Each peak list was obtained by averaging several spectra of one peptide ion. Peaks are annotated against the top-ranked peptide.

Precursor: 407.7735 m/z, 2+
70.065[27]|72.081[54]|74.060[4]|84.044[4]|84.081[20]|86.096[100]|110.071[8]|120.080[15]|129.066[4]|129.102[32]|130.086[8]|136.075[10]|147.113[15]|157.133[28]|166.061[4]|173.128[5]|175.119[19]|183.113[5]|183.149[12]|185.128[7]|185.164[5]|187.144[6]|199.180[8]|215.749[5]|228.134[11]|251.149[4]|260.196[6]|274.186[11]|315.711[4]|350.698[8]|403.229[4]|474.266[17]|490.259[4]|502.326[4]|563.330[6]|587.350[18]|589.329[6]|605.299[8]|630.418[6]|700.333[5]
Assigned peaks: y1 (147.113) | y2 (260.196) | y5 (630.418) | y5++ (315.711) | b2 (185.128) | y1-H2O (129.102) | y1-NH3 (130.086) | a2 (157.133) | imm. E-H2O (84.044) | imm. K-NH3 (84.081) | imm. L/I (86.096)
Top hit: IAEKILK - doubtful; else AIKLEIK - doubtful
The fragments do not clearly separate these candidates.

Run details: Organism of origin: Escherichia coli. Precursors were fragmented using HCD.